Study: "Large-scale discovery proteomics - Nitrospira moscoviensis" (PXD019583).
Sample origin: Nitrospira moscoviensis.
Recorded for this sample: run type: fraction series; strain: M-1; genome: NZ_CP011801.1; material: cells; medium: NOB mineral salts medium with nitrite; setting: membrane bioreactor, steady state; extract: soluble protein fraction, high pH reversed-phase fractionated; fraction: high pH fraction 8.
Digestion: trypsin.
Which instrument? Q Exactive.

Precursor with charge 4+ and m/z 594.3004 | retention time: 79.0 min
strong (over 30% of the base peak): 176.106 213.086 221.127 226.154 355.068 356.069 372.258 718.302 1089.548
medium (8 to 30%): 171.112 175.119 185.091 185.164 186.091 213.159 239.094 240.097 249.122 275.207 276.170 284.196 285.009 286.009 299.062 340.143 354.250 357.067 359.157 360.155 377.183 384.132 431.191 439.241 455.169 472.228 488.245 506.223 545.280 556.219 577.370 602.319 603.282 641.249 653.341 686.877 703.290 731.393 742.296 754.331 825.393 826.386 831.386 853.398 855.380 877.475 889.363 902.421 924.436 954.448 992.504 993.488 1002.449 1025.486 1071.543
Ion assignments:
- 275.207: y2
- 372.258: y3
- 602.319: y5
- 877.475: y7
- 439.241: y7^2
- 992.504: y8
- 1089.548: y9
- 545.280: y9^2
- 686.877: y12^2
- 249.122: b2
- 703.290: b6
- 889.363: b7
- 1002.449: b8
- 354.250: y3-H2O
- 488.245: y8-NH3^2
- 1071.543: y9-H2O
- 221.127: a2
- 284.196: IVA internal
- 340.143: MHA internal
- 359.157: KDD internal
- 360.155: PDF internal
- 384.132: DMH internal
- 455.169: DMHA internal
- 506.223: DFKD internal
- 718.302: PDFKDD internal
Sequence: FTDMHAWIVALPDFKDDPKK
Assignment confidence: confident, 99%
Precursor mass error: -4.3 ppm; Share of listed intensity explained: 45%; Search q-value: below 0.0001; Species: Nitrospira moscoviensis; Observed mass: 2373.172 Da; Order not fixed by the main ion series: F1-T2, D3-A6, V9-L11, F14-K15